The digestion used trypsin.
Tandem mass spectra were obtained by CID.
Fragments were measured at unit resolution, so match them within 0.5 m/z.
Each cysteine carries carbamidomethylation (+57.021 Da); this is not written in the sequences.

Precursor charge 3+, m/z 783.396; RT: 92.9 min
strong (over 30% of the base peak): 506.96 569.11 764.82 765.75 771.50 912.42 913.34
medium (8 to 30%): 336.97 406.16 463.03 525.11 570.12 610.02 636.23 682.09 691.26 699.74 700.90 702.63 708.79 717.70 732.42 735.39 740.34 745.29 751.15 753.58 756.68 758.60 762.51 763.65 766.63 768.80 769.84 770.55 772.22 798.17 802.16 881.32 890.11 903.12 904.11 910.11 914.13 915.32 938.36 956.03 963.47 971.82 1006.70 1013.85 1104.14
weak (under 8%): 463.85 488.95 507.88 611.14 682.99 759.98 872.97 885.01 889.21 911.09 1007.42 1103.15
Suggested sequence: (-17.03)-QPQSTPLTVEEQIMTIYTGTK 0.90
Modifications: cyclisation to pyroglutamate on the N-terminus | Intensity explained: 28% | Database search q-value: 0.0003 | Measured neutral mass: 2347.166 Da | Residues whose order the peaks leave open: Q1-Q3, S4-T5, P6-T8, V9-I13, M14-T15, T18-K21
Fragment assignments: 406.16 y4 | 569.11 y5 | 682.09 y6 | 756.68 y13^2 | 912.42 y16^2 | 1006.70 y18^2 | 336.97 b3 | 525.11 b5 | 717.70 b13^2 | 971.82 b17^2 | 708.79 b13-H2O^2 | 881.32 b16-H2O^2 | 570.12 y5 isotope